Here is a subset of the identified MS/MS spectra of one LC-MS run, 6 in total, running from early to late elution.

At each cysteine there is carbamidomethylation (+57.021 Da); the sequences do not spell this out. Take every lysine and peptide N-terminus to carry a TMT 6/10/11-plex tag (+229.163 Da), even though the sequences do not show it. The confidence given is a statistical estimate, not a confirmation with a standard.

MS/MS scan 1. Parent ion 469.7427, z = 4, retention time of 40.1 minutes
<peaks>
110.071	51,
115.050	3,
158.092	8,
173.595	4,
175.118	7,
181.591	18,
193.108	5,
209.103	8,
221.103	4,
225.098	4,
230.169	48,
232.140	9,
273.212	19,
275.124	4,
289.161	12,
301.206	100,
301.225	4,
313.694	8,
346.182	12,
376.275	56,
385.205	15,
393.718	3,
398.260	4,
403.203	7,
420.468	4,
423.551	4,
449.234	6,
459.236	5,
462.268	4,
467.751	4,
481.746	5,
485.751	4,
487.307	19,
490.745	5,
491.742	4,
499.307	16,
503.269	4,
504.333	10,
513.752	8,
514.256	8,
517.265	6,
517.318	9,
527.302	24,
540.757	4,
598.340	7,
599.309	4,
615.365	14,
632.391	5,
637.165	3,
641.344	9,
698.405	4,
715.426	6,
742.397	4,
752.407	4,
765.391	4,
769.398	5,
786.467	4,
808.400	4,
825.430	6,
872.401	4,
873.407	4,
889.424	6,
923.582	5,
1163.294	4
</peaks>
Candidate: APENTM[+15.9949]HAM[+15.9949]QQK
Assignment confidence: almost certain, 99%
Close rivals: none
Peak assignments: y_1+ (376.275) | y_2+ (504.333) | y_3+ (632.391) | b_1+ (301.206) | b_2+ (398.260) | b_3+ (527.302) | b_4+ (641.344) | b_5+ (742.397) | b_6+ (889.424) | y_2-NH3+ (487.307) | y_3-NH3+ (615.365) | y_4-CH4SO+ (715.426) | y_5-CH4SO+ (786.467) | y_6-NH3++ (485.751) | b_6-CH4SO+ (825.430) | b_6-NH3+ (872.401) | b_8-NH3++ (540.757) | a_1+ (273.212) | a_3+ (499.307) | internal HA (209.103) | Imm-H (110.071) | cleaved tag (230.169) | b_6-NH3+ iso1 (873.407)

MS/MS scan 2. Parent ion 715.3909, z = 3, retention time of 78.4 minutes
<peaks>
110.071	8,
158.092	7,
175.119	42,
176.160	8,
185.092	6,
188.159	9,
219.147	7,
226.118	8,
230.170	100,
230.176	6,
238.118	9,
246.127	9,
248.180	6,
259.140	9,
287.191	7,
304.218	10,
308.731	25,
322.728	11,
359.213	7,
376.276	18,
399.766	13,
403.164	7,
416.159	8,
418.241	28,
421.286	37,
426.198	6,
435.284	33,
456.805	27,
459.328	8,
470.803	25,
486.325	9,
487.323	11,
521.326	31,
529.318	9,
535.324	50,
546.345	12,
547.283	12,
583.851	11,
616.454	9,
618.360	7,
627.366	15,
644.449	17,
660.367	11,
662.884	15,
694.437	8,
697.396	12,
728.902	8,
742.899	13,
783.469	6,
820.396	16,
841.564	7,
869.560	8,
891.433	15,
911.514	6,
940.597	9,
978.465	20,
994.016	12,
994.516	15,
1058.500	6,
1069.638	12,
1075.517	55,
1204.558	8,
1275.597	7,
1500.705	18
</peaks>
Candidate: GKPGAAEPSACLEAATR
Assignment confidence: almost certain, 99%
Close rivals: none
Peak assignments: y_1+ (175.119) | y_4+ (418.241) | y_5+ (547.283) | y_6+ (660.367) | y_7+ (820.396) | y_8+ (891.433) | y_9+ (978.465) | y_10+ (1075.517) | y_11+ (1204.558) | y_12+ (1275.597) | y_15+ (1500.705) | b_1+ (287.191) | b_2+ (644.449) | b_2++ (322.728) | b_4++ (399.766) | b_5+ (869.560) | b_5++ (435.284) | b_6+ (940.597) | b_6++ (470.803) | b_7+ (1069.638) | b_7++ (535.324) | b_8++ (583.851) | b_9++ (627.366) | b_10++ (662.884) | b_11++ (742.899) | y_1-NH3+ (158.092) | y_2-NH3+ (259.140) | y_10-NH3+ (1058.500) | b_9-H2O++ (618.360) | a_2+ (616.454) | a_5+ (841.564) | internal PS (185.092) | internal PGA (226.118) | internal CLE (403.164) | internal PSAC (416.159) | internal PGAAE (426.198) | cleaved tag (230.170)

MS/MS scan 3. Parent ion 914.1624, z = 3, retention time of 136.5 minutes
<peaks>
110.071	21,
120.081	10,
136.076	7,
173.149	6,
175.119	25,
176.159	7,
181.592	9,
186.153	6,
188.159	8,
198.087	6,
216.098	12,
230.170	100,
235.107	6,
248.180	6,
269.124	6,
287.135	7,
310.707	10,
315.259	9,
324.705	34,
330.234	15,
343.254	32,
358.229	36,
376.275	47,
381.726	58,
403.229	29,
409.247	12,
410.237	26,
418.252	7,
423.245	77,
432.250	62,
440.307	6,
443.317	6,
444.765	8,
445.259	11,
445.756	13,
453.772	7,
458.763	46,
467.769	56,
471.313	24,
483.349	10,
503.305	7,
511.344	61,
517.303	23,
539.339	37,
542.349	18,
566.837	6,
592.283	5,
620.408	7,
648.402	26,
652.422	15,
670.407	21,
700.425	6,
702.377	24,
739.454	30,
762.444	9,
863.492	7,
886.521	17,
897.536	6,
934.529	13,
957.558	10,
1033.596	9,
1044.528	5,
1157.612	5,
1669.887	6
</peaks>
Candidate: LPAHNTAVVSSNTDFAFSLYK
Assignment confidence: almost certain, 99%
Close rivals: none
Peak assignments: y_1+ (376.275) | y_2+ (539.339) | y_3+ (652.422) | y_4+ (739.454) | y_5+ (886.521) | y_6+ (957.558) | b_1+ (343.254) | b_2+ (440.307) | b_3+ (511.344) | b_4+ (648.402) | b_4++ (324.705) | b_5+ (762.444) | b_5++ (381.726) | b_6+ (863.492) | b_6++ (432.250) | b_7+ (934.529) | b_7++ (467.769) | b_8+ (1033.596) | b_8++ (517.303) | b_9++ (566.837) | b_6-H2O++ (423.245) | b_7-H2O++ (458.763) | b_12-NH3++ (702.377) | a_1+ (315.259) | a_3+ (483.349) | a_4+ (620.408) | internal NT-H2O (198.087) | internal NT (216.098) | internal FS (235.107) | internal NTA-H2O (269.124) | internal NTA (287.135) | internal PAHNTA (592.283) | Imm-H (110.071) | Imm-F (120.081) | Imm-Y (136.076) | cleaved tag (230.170)
Likely interfering peptide: QLAQLGGLDAIDVER (2+), giving y_1+ (175.119) | y_3+ (403.229) | b_2+ (471.313) | b_3+ (542.349) | b_4+ (670.407) | b_7+ (897.536) | y_10+ (1044.528) | y_11+ (1157.612)

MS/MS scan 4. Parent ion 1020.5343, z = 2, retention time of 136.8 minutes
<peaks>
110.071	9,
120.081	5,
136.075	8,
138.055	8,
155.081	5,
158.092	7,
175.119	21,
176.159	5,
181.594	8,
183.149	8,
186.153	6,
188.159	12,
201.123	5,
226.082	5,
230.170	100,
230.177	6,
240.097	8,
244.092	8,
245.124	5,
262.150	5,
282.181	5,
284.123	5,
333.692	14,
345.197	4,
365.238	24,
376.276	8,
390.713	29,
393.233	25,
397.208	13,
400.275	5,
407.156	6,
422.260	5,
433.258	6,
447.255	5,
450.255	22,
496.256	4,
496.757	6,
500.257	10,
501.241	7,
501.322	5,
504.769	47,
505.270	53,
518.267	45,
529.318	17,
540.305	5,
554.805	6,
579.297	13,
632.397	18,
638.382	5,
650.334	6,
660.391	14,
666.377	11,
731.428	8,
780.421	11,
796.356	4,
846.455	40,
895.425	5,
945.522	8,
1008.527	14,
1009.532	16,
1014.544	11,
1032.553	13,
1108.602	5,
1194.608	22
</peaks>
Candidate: YGPIADVSIVYDQQSR
Assignment confidence: almost certain, 99%
Close rivals: none
Peak assignments: y_1+ (175.119) | y_2+ (262.150) | y_4+ (518.267) | y_6+ (796.356) | y_7+ (895.425) | y_10+ (1194.608) | b_1+ (393.233) | b_2+ (450.255) | b_4+ (660.391) | b_5+ (731.428) | b_6+ (846.455) | b_7+ (945.522) | b_8+ (1032.553) | y_1-NH3+ (158.092) | y_2-NH3+ (245.124) | y_4-H2O+ (500.257) | y_4-NH3+ (501.241) | b_8-H2O+ (1014.544) | a_1+ (365.238) | a_2+ (422.260) | a_4+ (632.397) | internal GP (155.081) | internal SI (201.123) | internal DQ (244.092) | internal PIA (282.181) | internal PIAD (397.208) | internal YDQ (407.156) | Imm-Y (136.075) | cleaved tag (230.170)

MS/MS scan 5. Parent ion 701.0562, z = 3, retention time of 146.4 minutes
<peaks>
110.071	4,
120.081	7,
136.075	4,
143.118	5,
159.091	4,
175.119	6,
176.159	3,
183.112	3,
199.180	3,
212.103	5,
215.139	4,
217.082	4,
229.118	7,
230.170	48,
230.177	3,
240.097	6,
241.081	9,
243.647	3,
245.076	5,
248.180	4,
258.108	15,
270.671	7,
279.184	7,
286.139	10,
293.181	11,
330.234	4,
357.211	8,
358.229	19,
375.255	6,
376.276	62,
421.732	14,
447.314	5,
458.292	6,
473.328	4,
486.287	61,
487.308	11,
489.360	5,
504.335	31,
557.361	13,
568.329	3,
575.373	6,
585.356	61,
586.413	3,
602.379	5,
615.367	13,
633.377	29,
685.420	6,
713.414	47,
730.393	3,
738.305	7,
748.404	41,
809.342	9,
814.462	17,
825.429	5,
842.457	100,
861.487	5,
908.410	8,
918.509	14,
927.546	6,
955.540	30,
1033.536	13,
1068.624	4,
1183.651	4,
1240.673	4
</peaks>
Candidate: QQVQELLDGLDEQK
Assignment confidence: almost certain, 99%
Close rivals: none
Peak assignments: y_1+ (376.276) | y_2+ (504.335) | y_3+ (633.377) | y_4+ (748.404) | y_5+ (861.487) | y_6+ (918.509) | y_7+ (1033.536) | b_1+ (358.229) | b_2+ (486.287) | b_3+ (585.356) | b_4+ (713.414) | b_5+ (842.457) | b_6+ (955.540) | b_7+ (1068.624) | b_8+ (1183.651) | b_9+ (1240.673) | y_2-NH3+ (487.308) | y_3-H2O+ (615.367) | y_4-H2O+ (730.393) | b_3-NH3+ (568.329) | b_5-NH3+ (825.429) | a_1+ (330.234) | a_2+ (458.292) | a_3+ (557.361) | a_4+ (685.420) | a_5+ (814.462) | a_6+ (927.546) | internal DE-CO (217.082) | internal LD (229.118) | internal QE-H2O (240.097) | internal DE (245.076) | internal QE (258.108) | internal LDG (286.139) | cleaved tag (230.170)

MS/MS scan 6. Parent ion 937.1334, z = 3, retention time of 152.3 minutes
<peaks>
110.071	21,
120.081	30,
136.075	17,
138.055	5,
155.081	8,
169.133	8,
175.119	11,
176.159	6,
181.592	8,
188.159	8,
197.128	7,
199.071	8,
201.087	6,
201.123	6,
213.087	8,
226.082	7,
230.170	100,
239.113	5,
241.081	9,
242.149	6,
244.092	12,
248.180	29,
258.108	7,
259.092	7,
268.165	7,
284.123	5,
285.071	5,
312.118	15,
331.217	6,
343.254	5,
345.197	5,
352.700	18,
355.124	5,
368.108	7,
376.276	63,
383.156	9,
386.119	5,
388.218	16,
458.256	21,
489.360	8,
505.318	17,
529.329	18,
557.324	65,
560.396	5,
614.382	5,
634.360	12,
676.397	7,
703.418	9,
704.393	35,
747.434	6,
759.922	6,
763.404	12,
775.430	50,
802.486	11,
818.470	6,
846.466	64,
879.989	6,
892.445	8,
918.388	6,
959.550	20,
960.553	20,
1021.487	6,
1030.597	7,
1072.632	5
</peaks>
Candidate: GGNVFAALIQDQSEEEEEEEK
Assignment confidence: almost certain, 99%
Close rivals: none
Peak assignments: y_1+ (376.276) | y_2+ (505.318) | y_3+ (634.360) | y_4+ (763.404) | y_5+ (892.445) | y_6+ (1021.487) | b_3+ (458.256) | b_4+ (557.324) | b_5+ (704.393) | b_6+ (775.430) | b_7+ (846.466) | b_8+ (959.550) | b_9+ (1072.632) | a_4+ (529.329) | a_5+ (676.397) | a_6+ (747.434) | a_7+ (818.470) | internal EE-H2O (241.081) | internal IQ (242.149) | internal QD (244.092) | internal EE (259.092) | Imm-F (120.081) | cleaved tag (230.170) | b_8+ iso1 (960.553)

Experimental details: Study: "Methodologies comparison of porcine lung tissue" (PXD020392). Organism of origin: Sus scrofa domesticus. The study compares lung proteomes of control pigs and pigs that breathed hydrogen sulfide, using this as a test case for MS2, SPS-MS3 and real-time-search MS3 acquisition of TMT-labelled peptides. All conditions are pooled in one TMT 11-plex, so each run holds a mix of control and H2S samples and differs only in acquisition method. Lung proteins extracted by boiling in SDS/NP-40 lysis buffer, BCA and in-gel quantitation, TMT 11-plex labelling, peptide fractionation, Orbitrap LC-MS with MS2, SPS-MS3 or RTS-MS3 acquisition. Recorded for this sample: material: lung tissue; tmt mix: control and hydrogen sulfide inhalation lung samples; fraction: fraction 4. Proteolysis: trypsin. Fragmentation by HCD; spectra measured on Orbitrap Fusion Lumos.